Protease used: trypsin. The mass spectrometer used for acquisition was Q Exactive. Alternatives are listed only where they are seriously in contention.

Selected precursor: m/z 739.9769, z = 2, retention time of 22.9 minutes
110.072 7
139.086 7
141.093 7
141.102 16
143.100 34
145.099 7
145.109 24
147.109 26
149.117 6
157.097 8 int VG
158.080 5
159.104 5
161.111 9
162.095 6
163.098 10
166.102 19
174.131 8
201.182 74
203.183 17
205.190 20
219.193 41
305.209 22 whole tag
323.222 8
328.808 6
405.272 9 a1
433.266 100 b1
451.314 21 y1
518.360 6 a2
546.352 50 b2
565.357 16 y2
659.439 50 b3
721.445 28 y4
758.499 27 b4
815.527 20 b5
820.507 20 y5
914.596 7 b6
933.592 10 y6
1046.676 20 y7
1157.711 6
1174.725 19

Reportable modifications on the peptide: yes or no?
Yes. To report: an iTRAQ 8-plex tag on the N-terminus and an iTRAQ 8-plex tag on K8.

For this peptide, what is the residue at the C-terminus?
The residue is lysine (K).

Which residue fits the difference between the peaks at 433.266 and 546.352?
Peak-to-peak difference 113.086; matches leucine or isoleucine (L/I), residue mass 113.084.

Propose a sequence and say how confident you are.
(+304.21)-QLIVGVNK(+304.21), fairly high